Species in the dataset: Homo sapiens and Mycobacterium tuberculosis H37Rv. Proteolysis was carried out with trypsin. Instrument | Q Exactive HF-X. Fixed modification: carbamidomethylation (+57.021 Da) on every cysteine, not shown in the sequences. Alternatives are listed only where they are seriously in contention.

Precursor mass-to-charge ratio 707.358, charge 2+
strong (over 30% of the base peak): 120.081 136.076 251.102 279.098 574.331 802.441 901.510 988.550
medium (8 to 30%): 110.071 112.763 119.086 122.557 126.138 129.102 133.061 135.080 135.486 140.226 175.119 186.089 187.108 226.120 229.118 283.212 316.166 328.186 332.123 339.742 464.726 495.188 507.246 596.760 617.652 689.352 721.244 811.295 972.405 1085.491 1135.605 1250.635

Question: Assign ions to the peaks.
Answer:
120.081 imm. F
136.076 imm. Y
175.119 y1
186.089 internal-NA
187.108 internal-SV
229.118 internal-ID
251.102 a2
279.098 b2
328.186 internal-VID
495.188 b4-H2O
574.331 y5
689.352 y6
802.441 y7
901.510 y8
988.550 y9
1135.605 y10
1250.635 y11

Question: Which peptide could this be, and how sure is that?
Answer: YDFSVIDNALTR [90%]

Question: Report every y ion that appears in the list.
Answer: y1, y5, y6, y7, y8, y9, y10 and y11.